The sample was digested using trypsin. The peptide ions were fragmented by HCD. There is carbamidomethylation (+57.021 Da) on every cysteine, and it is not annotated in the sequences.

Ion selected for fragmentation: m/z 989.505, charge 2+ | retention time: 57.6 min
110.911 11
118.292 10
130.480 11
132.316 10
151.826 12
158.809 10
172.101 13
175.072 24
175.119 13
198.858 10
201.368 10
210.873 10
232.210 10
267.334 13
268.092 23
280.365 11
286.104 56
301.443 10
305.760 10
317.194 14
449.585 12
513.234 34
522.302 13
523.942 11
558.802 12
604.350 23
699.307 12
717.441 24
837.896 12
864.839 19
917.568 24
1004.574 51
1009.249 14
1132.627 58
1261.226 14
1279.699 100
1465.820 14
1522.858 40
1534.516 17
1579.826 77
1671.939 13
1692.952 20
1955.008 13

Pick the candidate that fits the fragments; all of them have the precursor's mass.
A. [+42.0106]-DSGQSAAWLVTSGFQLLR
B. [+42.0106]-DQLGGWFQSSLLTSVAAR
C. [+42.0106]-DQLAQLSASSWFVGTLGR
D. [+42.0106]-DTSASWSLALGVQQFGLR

Best fit: B

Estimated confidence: secure
Fragment assignments: [(175.072, "SS internal"), (175.119, "y1"), (268.092, "b2-H2O"), (286.104, "b2"), (317.194, "y3"), (513.234, "b5"), (604.350, "y6"), (699.307, "b6"), (1004.574, "y10"), (1132.627, "y11"), (1279.699, "y12"), (1579.826, "y15")]